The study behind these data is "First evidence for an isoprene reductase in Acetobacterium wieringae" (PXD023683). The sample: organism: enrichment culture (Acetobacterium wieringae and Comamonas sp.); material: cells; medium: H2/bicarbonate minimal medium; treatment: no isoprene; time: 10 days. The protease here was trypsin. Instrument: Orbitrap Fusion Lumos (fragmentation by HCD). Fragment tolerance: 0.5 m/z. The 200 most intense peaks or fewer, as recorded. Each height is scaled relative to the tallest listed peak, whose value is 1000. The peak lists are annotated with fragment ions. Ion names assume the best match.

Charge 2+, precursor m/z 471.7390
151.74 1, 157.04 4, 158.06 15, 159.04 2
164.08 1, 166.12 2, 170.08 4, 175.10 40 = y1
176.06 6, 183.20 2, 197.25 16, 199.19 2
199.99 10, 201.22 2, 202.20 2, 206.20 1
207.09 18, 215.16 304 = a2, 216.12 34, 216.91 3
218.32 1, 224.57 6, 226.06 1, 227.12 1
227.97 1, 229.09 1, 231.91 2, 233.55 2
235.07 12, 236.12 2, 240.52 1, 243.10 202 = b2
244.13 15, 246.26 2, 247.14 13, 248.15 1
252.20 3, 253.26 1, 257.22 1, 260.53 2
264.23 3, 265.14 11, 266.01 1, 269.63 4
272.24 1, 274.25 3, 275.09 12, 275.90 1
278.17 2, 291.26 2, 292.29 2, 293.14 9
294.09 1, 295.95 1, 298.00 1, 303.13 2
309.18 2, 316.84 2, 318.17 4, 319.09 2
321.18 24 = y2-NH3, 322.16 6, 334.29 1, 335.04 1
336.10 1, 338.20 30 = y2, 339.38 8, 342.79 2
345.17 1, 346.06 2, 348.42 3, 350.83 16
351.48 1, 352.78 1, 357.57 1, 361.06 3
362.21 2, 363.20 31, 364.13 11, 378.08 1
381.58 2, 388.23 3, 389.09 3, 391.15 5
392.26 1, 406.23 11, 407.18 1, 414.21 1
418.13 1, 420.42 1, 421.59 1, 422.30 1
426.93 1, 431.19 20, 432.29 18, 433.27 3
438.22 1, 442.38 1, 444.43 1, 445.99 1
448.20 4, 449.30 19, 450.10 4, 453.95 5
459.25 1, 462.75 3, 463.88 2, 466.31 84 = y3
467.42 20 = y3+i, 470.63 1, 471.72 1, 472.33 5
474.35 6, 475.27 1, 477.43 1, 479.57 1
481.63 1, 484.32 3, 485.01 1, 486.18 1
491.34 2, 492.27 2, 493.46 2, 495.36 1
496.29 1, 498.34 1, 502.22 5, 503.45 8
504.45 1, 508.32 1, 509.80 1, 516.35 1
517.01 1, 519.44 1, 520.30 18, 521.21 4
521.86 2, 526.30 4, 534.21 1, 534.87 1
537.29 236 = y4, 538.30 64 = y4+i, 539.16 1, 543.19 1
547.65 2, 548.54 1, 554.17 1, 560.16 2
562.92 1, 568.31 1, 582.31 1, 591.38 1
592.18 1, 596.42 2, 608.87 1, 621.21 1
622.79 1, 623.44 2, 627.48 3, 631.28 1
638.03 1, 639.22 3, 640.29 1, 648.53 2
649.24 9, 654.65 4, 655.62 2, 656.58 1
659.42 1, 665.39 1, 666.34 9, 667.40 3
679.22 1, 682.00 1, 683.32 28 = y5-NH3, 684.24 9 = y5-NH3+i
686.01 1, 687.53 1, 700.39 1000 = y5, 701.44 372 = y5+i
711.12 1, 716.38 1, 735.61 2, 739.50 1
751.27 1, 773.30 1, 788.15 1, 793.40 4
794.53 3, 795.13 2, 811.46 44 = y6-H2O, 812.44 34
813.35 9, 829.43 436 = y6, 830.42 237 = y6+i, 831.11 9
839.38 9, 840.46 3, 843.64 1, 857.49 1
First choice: IEYAQYR - 99%
Formula: C43H63N11O13 | Monoisotopic mass: 941.4607 Da | Cleavages seen: 6 of 6 | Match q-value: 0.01 | Precursor neutral mass: 941.463 Da